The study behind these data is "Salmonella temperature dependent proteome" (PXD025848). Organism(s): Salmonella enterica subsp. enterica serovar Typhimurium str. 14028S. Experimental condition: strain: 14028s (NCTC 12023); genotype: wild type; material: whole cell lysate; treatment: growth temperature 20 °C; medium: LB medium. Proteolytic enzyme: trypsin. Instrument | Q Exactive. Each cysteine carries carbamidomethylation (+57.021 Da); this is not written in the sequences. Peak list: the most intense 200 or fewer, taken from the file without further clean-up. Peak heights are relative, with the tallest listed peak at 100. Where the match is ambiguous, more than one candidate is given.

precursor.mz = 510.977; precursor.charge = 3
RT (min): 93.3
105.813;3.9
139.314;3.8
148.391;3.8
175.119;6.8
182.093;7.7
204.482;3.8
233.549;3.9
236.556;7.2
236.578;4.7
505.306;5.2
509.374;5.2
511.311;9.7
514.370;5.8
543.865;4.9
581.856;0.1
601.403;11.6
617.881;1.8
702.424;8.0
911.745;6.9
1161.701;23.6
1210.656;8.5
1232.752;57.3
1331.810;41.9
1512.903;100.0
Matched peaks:
175.12 → y1 +R
514.37 → y4 +LLL
601.40 → y5 +S
1161.70 → y9
1232.75 → y10 +A
1331.81 → y11 +V
182.09 → b2-18
Possible sequences:
1. QAVAYRQISLLLR - 99%
Theoretical neutral mass: 1529.9042 Da; Explained intensity: 46%; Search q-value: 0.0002; Measured neutral mass: 1529.909 Da; Order taken from the database: Q1-A2, Y5-I8